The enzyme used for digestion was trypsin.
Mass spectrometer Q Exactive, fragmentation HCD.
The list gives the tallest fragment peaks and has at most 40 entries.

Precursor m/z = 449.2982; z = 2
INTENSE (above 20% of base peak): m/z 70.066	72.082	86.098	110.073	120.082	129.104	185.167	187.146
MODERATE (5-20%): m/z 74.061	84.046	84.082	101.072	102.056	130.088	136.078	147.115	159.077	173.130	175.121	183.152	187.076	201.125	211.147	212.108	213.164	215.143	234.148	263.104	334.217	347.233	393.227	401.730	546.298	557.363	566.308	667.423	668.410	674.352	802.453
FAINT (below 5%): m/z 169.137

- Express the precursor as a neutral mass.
  Evaluating 2 × (m/z − 1.00728) gives 896.582 Da.

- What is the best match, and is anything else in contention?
  IVQPIISK
Probability: 0.99

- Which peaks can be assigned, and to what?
  70.066 = P immonium, 72.082 = V immonium, 84.046 = Q-NH3 immonium, 84.082 = K-NH3 immonium, 86.098 = L/I immonium, 101.072 = Q immonium, 129.104 = y1-H2O, 130.088 = y1-NH3, 147.115 = y1, 173.130 = internal IS-CO, 183.152 = internal PI-CO, 185.167 = a2, 201.125 = internal IS, 211.147 = internal PI, 213.164 = b2, 234.148 = y2, 334.217 = y6-H2O++, 347.233 = y3, 557.363 = y5, 667.423 = y6-H2O, 668.410 = y6-NH3

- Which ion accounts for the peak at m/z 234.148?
  At m/z 234.148 the ion is y2, which denotes the last 2 residues (SK), charge 1+.

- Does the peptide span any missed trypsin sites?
  It has none.